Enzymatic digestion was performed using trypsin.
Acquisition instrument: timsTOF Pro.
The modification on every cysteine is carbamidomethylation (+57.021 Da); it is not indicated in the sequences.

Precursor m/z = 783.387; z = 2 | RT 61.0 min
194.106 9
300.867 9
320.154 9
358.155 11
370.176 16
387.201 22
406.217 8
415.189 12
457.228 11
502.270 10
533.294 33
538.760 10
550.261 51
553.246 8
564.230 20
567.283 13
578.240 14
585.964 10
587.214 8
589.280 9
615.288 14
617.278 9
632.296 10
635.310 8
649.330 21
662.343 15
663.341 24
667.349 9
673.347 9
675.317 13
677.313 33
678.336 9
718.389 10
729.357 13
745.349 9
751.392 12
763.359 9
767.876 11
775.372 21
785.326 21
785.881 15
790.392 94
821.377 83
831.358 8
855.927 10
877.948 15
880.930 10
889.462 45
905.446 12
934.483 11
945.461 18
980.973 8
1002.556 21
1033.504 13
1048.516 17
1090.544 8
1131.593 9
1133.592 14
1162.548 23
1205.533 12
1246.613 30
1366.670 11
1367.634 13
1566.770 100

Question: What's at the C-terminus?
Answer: Lysine, written K.

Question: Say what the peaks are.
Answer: 533.294 [y5], 662.343 [y6], 790.392 [y7], 889.462 [y8], 1002.556 [y9], 1131.593 [y10], 1246.613 [y11], 673.347 [y12++], 320.154 [b3], 564.230 [b5], 677.313 [b6], 1033.504 [b9], 1205.533 [b11], 615.288 [y11-NH3++], 457.228 [VDEL internal]

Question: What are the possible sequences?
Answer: GYVDELVQEDGTIK, probability 99%

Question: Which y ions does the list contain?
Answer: y5, y6, y7, y8, y9, y10, y11 and y12.

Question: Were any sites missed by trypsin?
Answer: The peptide contains none.

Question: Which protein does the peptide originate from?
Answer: Glycosyl hydrolase family 88 (BKM63_20775, A0A1J7BMA9), residues 98 to 111; the same sequence is also encoded elsewhere (other genes: 1).

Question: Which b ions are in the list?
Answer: b3, b5, b6, b9 and b11.